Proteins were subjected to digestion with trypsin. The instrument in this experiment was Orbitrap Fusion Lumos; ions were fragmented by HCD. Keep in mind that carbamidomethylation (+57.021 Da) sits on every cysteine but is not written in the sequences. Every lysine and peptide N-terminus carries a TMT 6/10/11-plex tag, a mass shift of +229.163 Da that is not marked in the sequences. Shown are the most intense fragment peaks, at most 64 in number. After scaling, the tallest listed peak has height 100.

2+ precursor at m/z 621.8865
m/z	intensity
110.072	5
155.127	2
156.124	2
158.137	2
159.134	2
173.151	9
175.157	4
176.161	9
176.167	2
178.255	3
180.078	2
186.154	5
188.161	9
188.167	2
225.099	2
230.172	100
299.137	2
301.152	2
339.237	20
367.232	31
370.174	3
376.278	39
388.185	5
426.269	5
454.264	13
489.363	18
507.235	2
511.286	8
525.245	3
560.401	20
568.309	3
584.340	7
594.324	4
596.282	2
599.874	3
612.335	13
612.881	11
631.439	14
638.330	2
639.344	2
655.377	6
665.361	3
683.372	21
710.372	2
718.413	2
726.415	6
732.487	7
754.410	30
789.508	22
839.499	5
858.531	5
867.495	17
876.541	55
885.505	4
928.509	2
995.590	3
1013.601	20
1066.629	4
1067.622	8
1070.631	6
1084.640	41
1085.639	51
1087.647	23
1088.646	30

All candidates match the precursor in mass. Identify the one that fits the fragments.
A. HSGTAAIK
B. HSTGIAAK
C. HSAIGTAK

A
Matched b and y ions: 14 for A, 8 for B and 6 for C.

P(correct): 99%
Ions assigned: immonium H at 110.072; whole tag at 230.172; internal-GTAA at 301.152; a1 at 339.237; b1 at 367.232; y1 at 376.278; a2 at 426.269; b2 at 454.264; y2 at 489.363; b3 at 511.286; y3 at 560.401; a4 at 584.340; b4-18 at 594.324; b4 at 612.335; precursor-18^2+ at 612.881; y4 at 631.439; a5 at 655.377; b5-18 at 665.361; b5 at 683.372; a6 at 726.415; y5 at 732.487; b6 at 754.410; y6 at 789.508; a7 at 839.499; y7-18 at 858.531; b7 at 867.495; y7 at 876.541